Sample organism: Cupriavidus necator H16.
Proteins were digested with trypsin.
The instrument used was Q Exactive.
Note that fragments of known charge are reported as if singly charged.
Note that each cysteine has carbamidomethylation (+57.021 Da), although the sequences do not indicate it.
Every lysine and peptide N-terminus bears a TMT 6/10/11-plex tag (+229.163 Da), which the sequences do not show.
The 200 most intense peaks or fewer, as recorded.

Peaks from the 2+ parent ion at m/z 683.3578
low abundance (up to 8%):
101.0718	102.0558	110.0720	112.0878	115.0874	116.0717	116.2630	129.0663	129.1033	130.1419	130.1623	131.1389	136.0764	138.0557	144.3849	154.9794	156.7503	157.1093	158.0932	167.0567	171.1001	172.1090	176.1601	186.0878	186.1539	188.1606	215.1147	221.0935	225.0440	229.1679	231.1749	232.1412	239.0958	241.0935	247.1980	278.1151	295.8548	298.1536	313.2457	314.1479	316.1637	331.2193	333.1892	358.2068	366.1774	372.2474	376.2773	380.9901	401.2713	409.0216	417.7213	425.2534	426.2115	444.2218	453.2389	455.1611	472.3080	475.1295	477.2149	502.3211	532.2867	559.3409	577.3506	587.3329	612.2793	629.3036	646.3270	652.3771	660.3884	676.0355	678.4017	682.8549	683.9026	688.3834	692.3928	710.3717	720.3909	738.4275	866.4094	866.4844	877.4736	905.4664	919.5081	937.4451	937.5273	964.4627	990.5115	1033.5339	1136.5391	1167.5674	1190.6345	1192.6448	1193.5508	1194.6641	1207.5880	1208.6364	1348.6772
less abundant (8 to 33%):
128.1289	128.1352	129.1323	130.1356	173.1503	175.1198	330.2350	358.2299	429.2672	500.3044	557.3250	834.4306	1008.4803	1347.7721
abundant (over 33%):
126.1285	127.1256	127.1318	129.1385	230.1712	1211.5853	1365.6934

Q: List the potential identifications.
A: QAAGYNAQTGR [high]

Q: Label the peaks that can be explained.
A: 126.1285 reporter ion, 127.1318 reporter ion, 127.1256 reporter ion, 230.1712 cleaved tag, 129.1385 reporter ion, 358.2299 b1, 128.1289 reporter ion, 129.1323 reporter ion, 128.1352 reporter ion, 429.2672 b2, 330.2350 a1, 130.1356 reporter ion, 1008.4803 y10, 500.3044 b3, 175.1198 y1, 557.3250 b4, 834.4306 b6, 720.3909 b5, 136.0764 imm Y, 131.1389 reporter ion, 130.1419 reporter ion, 937.4451 y9, 158.0932 y1-NH3, 112.0878 imm R-NH3, 401.2713 a2, 905.4664 b7, 316.1637 y3-NH3, 866.4094 y8, 646.3270 y6, 101.0718 imm Q, 629.3036 y6-NH3, 232.1412 y2, 532.2867 y5, 472.3080 a3, 215.1147 y2-NH3, 1033.5339 b8, 333.1892 y3, 314.1479 int NAQ, 231.1749 cleaved tag M+1, 877.4736 a7, 692.3928 a5, 157.1093 y1-H2O, 444.2218 y4-NH3

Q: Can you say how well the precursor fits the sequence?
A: Referenced to the computed m/z of 683.3573, the error is +0.8 ppm.

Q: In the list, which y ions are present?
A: y1, y2, y3, y5, y6, y8, y9 and y10.